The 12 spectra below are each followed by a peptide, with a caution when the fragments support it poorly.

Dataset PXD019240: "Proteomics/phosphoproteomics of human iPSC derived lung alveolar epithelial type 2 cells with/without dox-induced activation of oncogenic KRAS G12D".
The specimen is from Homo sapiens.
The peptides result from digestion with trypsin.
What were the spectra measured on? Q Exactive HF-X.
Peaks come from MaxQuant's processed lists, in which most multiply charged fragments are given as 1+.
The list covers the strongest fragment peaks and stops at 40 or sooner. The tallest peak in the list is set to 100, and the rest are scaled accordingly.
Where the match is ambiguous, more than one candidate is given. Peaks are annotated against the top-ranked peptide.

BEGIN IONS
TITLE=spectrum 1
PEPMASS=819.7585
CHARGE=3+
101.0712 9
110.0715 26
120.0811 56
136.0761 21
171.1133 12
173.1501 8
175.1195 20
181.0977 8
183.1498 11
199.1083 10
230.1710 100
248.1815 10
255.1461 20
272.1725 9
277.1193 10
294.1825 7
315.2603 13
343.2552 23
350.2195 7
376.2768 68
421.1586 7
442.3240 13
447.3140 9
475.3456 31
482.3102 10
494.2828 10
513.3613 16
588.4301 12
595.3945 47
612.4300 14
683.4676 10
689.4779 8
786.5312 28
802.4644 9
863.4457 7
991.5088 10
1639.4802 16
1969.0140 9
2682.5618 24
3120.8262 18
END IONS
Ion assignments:
ion	m/z
imm(F)	120.0811
intact tag	230.1710
y(1)	376.2768
internal-C(cam)M(ox)L	421.1586
y(2)	475.3456
y(3)	588.4301
y(4)	689.4779
y(5)	786.5312
Candidates:
- FVC(cam)M(ox)LVTEDNVFEAPTIVK(tmt) (prob. 0.90)
Mods: carbamidomethylation on C3, oxidation on M4 and a TMT 6/10/11-plex tag on K19
Order not fixed by the main ion series: F1-A14

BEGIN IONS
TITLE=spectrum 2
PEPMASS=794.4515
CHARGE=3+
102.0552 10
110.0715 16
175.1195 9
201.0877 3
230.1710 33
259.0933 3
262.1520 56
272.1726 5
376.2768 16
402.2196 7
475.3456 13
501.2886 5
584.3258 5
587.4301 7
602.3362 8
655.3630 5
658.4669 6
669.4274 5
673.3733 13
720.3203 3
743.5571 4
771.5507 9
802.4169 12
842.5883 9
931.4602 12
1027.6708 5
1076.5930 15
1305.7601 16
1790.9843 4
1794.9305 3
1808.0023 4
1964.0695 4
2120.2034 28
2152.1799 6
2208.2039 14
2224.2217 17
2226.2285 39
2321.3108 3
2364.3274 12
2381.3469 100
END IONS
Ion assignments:
ion	m/z
imm(E)	102.0552
y(1)	175.1195
intact tag	230.1710
y(2)	262.1520
b(1)	587.4301
b(2)	658.4669
a(3)	743.5571
b(3)	771.5507
b(4)	842.5883
b(7)	1027.6708
y(7)	1076.5930
b(9)	1305.7601
y(15)	1794.9305
b(14)	2120.2034
precursor	2381.3469
Candidates:
- (tmt)-K(tmt)ALAAGGYDVEK(tmt)NN(deam)SR (prob. 0.98)
Mods: a TMT 6/10/11-plex tag on the N-terminus, a TMT 6/10/11-plex tag on K1, a TMT 6/10/11-plex tag on K12 and deamidation on N14
Order not fixed by the main ion series: A5-G7, Y8-D9, V10-N14

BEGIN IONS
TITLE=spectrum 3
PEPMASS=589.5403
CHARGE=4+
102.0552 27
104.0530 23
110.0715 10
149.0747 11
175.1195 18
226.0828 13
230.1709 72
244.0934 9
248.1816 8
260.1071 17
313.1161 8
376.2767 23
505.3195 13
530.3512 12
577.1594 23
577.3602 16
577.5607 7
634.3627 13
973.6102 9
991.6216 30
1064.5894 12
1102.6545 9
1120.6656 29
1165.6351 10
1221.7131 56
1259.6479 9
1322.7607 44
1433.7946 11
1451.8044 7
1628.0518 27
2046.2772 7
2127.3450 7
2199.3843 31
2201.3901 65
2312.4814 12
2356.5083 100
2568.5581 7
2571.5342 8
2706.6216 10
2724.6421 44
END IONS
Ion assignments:
ion	m/z
imm(E)	102.0552
imm(M)	104.0530
intact tag	230.1709
b(2)	260.1071
y(1)	376.2767
y(2)	505.3195
y(3)	634.3627
y(4)-H2O	973.6102
y(4)	991.6216
y(5)-H2O	1102.6545
y(5)	1120.6656
y(6)	1221.7131
y(7)	1322.7607
y(8)-H2O	1433.7946
y(8)	1451.8044
Candidates:
- MQNDTAENETTEK(tmt)EEK(tmt) (prob. 0.99)
Mods: a TMT 6/10/11-plex tag on K13 and a TMT 6/10/11-plex tag on K16
Order not fixed by the main ion series: M1-Q2, N3-N8

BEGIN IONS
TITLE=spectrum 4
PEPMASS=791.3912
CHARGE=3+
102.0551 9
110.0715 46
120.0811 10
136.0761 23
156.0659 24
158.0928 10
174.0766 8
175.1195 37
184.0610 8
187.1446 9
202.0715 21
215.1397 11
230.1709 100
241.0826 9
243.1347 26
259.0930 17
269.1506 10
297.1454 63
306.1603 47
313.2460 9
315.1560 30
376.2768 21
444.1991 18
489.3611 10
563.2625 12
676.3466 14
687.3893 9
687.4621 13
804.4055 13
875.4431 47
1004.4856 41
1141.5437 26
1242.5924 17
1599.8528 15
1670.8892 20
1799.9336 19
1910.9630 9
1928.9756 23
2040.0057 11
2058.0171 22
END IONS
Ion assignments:
ion	m/z
imm(E)	102.0551
imm(H)	110.0715
y(1)-NH3	158.0928
y(1)	175.1195
intact tag	230.1709
y(2)	306.1603
y(4)	563.2625
y(5)	676.3466
y(6)	804.4055
y(7)	875.4431
y(8)	1004.4856
y(9)	1141.5437
y(10)	1242.5924
Candidates:
- (tmt)-TLEEEAK(succ)THEAQIQEMR (prob. 0.85)
Mods: a TMT 6/10/11-plex tag on the N-terminus and succinylation on K7
Order not fixed by the main ion series: T1-K7, Q14-E15

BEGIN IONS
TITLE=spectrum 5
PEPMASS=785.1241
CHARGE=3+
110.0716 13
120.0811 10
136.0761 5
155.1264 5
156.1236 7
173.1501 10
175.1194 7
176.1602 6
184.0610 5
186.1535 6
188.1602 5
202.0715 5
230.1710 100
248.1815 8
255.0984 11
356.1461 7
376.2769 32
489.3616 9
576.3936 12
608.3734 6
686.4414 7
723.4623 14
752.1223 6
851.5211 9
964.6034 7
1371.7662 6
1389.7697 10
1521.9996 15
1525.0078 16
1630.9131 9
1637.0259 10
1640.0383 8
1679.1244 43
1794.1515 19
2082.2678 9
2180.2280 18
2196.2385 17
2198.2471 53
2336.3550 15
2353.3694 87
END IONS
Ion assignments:
ion	m/z
imm(F)	120.0811
intact tag	230.1710
y(1)	376.2769
y(2)	489.3616
y(3)	576.3936
y(4)	723.4623
y(5)	851.5211
y(6)	964.6034
b(8)-H2O	1371.7662
b(8)	1389.7697
b(10)	1630.9131
precursor	2353.3694
Candidates:
- (tmt)-TATADDK(succ)K(tmt)LQFSLK(tmt) (prob. 0.35)

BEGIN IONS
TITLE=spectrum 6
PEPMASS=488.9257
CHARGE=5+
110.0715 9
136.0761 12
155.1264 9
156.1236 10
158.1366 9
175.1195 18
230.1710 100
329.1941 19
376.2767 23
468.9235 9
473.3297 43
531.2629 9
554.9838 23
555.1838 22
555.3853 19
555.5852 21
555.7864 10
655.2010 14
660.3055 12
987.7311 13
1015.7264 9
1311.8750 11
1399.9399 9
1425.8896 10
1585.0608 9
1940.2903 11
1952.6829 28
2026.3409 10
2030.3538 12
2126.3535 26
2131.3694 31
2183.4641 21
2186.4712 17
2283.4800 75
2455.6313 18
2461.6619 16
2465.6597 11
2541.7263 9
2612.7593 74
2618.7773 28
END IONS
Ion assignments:
ion	m/z
intact tag	230.1710
y(1)	376.2767
y(2)	473.3297
a(3)	987.7311
b(3)	1015.7264
b(7)	1311.8750
y(9)	1425.8896
Candidates:
- (tmt)-AK(tmt)K(tmt)PAGAAK(tmt)K(succ)PK(tmt) (prob. 0.40)

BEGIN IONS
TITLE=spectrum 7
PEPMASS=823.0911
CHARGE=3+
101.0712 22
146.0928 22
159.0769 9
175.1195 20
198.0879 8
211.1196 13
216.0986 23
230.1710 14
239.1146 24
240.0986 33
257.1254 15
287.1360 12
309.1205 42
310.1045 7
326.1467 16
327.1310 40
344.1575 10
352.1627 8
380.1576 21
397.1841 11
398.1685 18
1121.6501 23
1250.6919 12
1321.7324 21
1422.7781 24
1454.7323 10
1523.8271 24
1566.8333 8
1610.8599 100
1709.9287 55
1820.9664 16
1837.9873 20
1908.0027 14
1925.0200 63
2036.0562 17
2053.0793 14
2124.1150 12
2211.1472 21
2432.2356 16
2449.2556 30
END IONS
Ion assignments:
ion	m/z
a(1)	101.0712
internal-SA	159.0769
y(1)	175.1195
internal-QS-H2O	198.0879
internal-QS	216.0986
intact tag	230.1710
b(2)-H2O	239.1146
b(2)-NH3	240.0986
b(2)	257.1254
internal-QSA	287.1360
b(3)-H2O	326.1467
b(3)-NH3	327.1310
b(3)	344.1575
b(4)-H2O	397.1841
b(4)-NH3	398.1685
y(8)	1121.6501
y(9)	1250.6919
y(10)	1321.7324
y(11)	1422.7781
y(12)	1523.8271
y(13)	1610.8599
y(14)	1709.9287
y(15)-NH3	1820.9664
y(15)	1837.9873
y(16)-NH3	1908.0027
y(16)	1925.0200
y(17)-NH3	2036.0562
y(17)	2053.0793
y(18)	2124.1150
y(19)	2211.1472
Candidates:
- QQSAQSQVSTTAENK(tmt)TTTTAR (prob. 0.99)
Mods: a TMT 6/10/11-plex tag on K15
Order not fixed by the main ion series: N14-A20

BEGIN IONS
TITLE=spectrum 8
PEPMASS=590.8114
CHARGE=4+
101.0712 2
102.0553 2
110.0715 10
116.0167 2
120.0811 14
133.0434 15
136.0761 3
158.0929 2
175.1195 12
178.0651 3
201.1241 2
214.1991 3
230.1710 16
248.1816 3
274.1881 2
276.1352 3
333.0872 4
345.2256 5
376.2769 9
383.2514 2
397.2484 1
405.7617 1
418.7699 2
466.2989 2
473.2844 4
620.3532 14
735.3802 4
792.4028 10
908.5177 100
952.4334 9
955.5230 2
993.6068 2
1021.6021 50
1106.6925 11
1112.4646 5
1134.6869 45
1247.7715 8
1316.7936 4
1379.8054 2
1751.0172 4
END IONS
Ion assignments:
ion	m/z
imm(Q)	101.0712
imm(F)	120.0811
imm(C(cam))	133.0434
y(1)-NH3	158.0929
y(1)	175.1195
intact tag	230.1710
y(2)	274.1881
internal-FQ	276.1352
internal-C(cam)GD	333.0872
y(3)	345.2256
b(6)^2+	397.2484
y(4)	473.2844
y(5)	620.3532
y(6)	735.3802
y(7)	792.4028
b(7)	908.5177
y(8)	952.4334
a(8)	993.6068
b(8)	1021.6021
a(9)	1106.6925
y(9)	1112.4646
b(9)	1134.6869
b(10)	1247.7715
Candidates:
- (tmt)-RGPGPVDLLLC(cam)C(cam)GDFQAVR with an M+1 precursor (prob. 0.99)
Mods: a TMT 6/10/11-plex tag on the N-terminus, carbamidomethylation on C11 and carbamidomethylation on C12
Order not fixed by the main ion series: R1-V6

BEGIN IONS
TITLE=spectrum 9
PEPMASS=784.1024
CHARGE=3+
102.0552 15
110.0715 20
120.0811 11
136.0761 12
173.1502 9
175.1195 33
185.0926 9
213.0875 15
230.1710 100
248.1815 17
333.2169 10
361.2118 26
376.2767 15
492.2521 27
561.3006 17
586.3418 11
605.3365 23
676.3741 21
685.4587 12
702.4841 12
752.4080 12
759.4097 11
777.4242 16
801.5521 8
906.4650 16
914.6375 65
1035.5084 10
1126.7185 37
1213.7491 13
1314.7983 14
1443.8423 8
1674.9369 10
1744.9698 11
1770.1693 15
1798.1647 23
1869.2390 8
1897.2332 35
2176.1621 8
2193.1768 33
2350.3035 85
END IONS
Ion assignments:
ion	m/z
imm(E)	102.0552
y(1)	175.1195
internal-SP	185.0926
internal-PD	213.0875
intact tag	230.1710
a(1)	333.2169
b(1)	361.2118
b(2)	492.2521
b(3)	605.3365
b(4)	676.3741
y(4)-NH3	685.4587
y(4)	702.4841
b(5)-H2O	759.4097
b(5)	777.4242
y(5)	801.5521
b(6)	906.4650
y(6)	914.6375
b(7)	1035.5084
y(8)	1126.7185
y(9)	1213.7491
y(10)	1314.7983
y(11)	1443.8423
y(14)	1744.9698
Candidates:
- (tmt)-MMLATEETSPDLVGIK(tmt)R with an M+1 precursor (prob. 0.99)
Mods: a TMT 6/10/11-plex tag on the N-terminus and a TMT 6/10/11-plex tag on K16
Order not fixed by the main ion series: P10-D11, G14-K16

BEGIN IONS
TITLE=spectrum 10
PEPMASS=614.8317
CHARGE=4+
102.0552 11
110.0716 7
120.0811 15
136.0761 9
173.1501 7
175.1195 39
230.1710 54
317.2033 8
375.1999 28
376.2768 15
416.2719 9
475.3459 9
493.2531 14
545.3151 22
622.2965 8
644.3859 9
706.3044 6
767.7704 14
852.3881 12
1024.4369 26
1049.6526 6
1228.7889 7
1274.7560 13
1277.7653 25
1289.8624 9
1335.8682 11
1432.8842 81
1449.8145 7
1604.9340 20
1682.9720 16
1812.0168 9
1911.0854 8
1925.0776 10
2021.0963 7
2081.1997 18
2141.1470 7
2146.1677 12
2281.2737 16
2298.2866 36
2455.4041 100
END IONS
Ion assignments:
ion	m/z
imm(E)	102.0552
imm(F)	120.0811
y(1)	175.1195
intact tag	230.1710
y(4)	493.2531
y(5)	622.2965
y(7)	852.3881
y(9)	1024.4369
b(6)	1432.8842
b(8)	1604.9340
b(12)	2021.0963
Candidates:
- (tmt)-MK(tmt)EK(tmt)LN(deam)GDTEEGFNR (prob. 0.85)
Mods: a TMT 6/10/11-plex tag on the N-terminus, a TMT 6/10/11-plex tag on K2, a TMT 6/10/11-plex tag on K4 and deamidation on N6
Order not fixed by the main ion series: M1-N6, G7-D8, T9-E10, F13-N14

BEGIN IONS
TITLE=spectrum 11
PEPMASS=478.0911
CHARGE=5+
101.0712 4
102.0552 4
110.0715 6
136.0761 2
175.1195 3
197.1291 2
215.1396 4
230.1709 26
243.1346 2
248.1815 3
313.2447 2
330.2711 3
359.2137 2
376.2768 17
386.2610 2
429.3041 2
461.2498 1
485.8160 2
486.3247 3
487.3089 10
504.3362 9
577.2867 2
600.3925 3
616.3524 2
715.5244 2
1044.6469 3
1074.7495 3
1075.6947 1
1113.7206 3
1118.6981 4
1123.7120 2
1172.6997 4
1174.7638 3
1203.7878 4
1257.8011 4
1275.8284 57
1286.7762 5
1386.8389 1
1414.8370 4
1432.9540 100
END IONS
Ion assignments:
ion	m/z
imm(Q)	101.0712
imm(E)	102.0552
a(2)	215.1396
intact tag	230.1709
b(2)	243.1346
y(1)	376.2768
y(2)-H2O	486.3247
y(2)-NH3	487.3089
y(2)	504.3362
b(3)	600.3925
b(7)	1286.7762
a(8)	1386.8389
b(8)	1414.8370
Candidates:
- LEK(tmt)EEAK(tmt)QIQNLQK(tmt) (prob. 0.90)
Mods: a TMT 6/10/11-plex tag on K3, a TMT 6/10/11-plex tag on K7 and a TMT 6/10/11-plex tag on K14
Order not fixed by the main ion series: L1-E2, E4-K7, I9-L12

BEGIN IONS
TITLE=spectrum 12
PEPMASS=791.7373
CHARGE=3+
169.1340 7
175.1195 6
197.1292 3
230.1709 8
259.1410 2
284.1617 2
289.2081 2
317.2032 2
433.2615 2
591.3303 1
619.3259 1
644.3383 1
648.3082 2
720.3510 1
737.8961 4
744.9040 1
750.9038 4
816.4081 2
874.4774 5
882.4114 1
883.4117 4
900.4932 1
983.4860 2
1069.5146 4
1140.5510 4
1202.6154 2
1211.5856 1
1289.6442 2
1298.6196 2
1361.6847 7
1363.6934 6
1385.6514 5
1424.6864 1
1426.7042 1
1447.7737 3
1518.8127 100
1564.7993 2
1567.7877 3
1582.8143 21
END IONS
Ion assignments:
ion	m/z
y(1)	175.1195
intact tag	230.1709
Candidates:
- K(tmt)PTDGASSSNC(cam)VTDISHLVR (prob. 0.50)
- (tmt)-QGYAC(cam)PYYHNSK(tmt)DRR (prob. 0.10)
- (tmt)-KPTDGASSSNC(cam)VTDISHLVR (prob. 0.10)